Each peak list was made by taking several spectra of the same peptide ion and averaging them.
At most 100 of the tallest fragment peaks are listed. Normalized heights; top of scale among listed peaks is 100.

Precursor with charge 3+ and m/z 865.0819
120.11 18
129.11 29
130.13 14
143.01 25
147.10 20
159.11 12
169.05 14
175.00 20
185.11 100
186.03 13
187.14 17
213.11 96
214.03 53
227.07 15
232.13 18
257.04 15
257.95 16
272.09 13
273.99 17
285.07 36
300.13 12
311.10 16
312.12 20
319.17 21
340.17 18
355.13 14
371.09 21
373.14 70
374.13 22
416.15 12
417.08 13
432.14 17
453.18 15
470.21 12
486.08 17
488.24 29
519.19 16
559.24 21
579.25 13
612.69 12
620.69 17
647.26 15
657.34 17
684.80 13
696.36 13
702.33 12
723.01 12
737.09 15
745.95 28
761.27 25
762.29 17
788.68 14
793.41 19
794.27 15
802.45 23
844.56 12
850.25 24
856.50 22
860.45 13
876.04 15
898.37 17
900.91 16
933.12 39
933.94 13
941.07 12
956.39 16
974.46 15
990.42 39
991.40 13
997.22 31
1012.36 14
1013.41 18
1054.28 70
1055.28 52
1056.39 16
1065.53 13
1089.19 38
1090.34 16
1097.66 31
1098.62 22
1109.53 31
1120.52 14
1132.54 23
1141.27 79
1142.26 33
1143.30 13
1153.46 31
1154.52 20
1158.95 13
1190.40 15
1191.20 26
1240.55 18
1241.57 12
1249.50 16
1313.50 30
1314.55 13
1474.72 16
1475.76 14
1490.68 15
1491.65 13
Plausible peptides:
- VLVSSN[Deamidated]QNM[Oxidation]LSYVENHNQSISGR [40%]
- VLVSSNQN[Deamidated]M[Oxidation]LSYVENHNQSISGR [30%]
- VLVSSNQ[Deamidated]NM[Oxidation]LSYVENHNQSISGR [30%]
The site of the modification is ambiguous.
Explained peaks, taking the likeliest candidate: [(175.00, "y1"), (185.11, "a2"), (213.11, "b2"), (232.13, "y2"), (312.12, "b3"), (319.17, "y3"), (432.14, "y4"), (486.08, "b5"), (519.19, "y5"), (620.69, "y11++"), (647.26, "y6"), (702.33, "y12++"), (745.95, "y13++"), (761.27, "y7"), (802.45, "y14++"), (876.04, "y15++"), (898.37, "y8"), (933.12, "y16++"), (990.42, "b9"), (991.40, "b9 13C"), (997.22, "y17++"), (1012.36, "y9"), (1054.28, "y18++"), (1097.66, "y19++"), (1141.27, "y10 or y20++"), (1190.40, "b11"), (1191.20, "y21++"), (1240.55, "y11"), (1241.57, "y11 13C"), (1490.68, "y13"), (1491.65, "y13 13C")]

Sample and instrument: Source organism: Zea mays. For these spectra the fragmentation method was HCD. Fragment masses are of low resolution, good to about 0.5 m/z.